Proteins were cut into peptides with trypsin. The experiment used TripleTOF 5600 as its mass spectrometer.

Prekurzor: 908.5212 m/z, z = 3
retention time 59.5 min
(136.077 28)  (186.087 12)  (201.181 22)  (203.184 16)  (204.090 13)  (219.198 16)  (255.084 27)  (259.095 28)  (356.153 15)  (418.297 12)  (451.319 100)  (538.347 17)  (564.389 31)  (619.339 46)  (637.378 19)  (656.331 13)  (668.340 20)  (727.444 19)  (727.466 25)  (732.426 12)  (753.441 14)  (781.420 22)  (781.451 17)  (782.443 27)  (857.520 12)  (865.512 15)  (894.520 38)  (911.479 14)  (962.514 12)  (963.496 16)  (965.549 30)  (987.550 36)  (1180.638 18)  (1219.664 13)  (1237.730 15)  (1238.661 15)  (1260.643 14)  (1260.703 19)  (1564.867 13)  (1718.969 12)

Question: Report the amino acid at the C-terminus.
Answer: K, that is, lysine.

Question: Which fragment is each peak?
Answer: 451.32 is y_1, 727.47 is y_3, 987.55 is y_5, 1260.70 is y_8, 781.45 is b_4, 894.52 is b_5, 965.55 is b_6, 1180.64 is b_8, 1564.87 is b_12, 1219.66 is b_9-H2O, 1718.97 is b_14-H2O, 753.44 is a_4, 186.09 is int. QG, 136.08 is Y immonium

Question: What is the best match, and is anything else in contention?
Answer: [+304.2054]-YAEILASQGLLTTAMEYLK[+304.2054]
Confidence in the match: 99%
Lower-ranked matches: n/a

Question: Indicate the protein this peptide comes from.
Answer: Sec16 Sec23-binding domain-containing protein (Ahy_A03g016018, A0A445E1Z9), residues 742 to 760; number of other genes with the same peptide: 1.

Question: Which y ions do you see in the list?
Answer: y1, y3, y5 and y8.

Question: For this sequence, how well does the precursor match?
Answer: Using the theoretical m/z of 908.5098, one obtains an error of +12.5 ppm.

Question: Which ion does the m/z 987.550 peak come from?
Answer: It is y_5 at m/z 987.550: the last 5 residues (MEYLK), charge 1+.